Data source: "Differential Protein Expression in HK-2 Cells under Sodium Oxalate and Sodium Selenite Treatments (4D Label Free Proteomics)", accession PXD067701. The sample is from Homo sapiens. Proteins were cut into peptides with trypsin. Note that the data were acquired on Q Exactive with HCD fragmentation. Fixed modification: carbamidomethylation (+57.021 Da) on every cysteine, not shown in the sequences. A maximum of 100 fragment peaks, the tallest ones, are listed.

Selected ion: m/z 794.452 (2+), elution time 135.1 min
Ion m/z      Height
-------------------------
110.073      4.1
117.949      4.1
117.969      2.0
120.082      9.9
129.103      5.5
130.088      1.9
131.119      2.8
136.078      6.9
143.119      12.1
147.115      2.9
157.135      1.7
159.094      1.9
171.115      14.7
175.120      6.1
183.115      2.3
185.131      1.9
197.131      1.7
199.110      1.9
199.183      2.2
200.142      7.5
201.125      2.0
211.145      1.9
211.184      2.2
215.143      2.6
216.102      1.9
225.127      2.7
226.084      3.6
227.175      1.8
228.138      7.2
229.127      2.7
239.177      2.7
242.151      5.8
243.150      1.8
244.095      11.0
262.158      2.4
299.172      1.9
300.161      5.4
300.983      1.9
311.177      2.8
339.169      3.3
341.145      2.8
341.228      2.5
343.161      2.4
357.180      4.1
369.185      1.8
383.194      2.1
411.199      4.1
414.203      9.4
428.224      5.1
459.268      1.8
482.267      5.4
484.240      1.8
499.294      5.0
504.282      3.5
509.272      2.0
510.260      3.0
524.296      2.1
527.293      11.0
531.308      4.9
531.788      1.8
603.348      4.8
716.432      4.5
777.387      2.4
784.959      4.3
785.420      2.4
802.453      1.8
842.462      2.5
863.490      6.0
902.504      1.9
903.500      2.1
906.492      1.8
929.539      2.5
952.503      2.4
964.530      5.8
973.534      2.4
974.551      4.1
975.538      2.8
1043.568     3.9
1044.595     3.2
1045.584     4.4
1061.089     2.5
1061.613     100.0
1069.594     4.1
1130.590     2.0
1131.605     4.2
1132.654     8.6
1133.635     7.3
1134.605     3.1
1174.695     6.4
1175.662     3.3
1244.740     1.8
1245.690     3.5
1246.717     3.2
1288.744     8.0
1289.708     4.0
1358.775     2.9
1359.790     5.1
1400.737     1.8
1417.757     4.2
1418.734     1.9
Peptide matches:
- AVENLPTFLVELSR, probability 99%
Mods: none
Calculated mass: 1586.8668 Da
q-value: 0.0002
Measured neutral mass: 1586.889 Da
Specificity: one end was not made by the enzyme
Order not shown by the fragments: A1-V2, E11-L12
Peak identities: 175.120 is y1, 262.158 is y2, 504.282 is y4, 603.348 is y5, 716.432 is y6, 863.490 is y7, 964.530 is y8, 1061.613 is y9, 531.308 is y9 2+, 1174.695 is y10, 1288.744 is y11, 1417.757 is y12, 171.115 is b2, 300.161 is b3, 414.203 is b4, 527.293 is b5, 1043.568 is y9-H2O, 1044.595 is y9-NH3, 1400.737 is y12-NH3, 509.272 is b5-H2O, 510.260 is b5-NH3, 143.119 is a2, 499.294 is a5, 785.420 is parent-H2O 2+, 183.115 is LS-H2O internal, 199.110 is PT internal, 200.142 is NL-CO internal, 201.125 is LS internal, 211.145 is LP internal, 216.102 is EN-CO internal, 226.084 is EN-H2O internal, 228.138 is NL internal, 244.095 is EN internal, 339.169 is ENL-H2O internal, 357.180 is ENL internal, 459.268 is LPTF internal, 120.082 is F immonium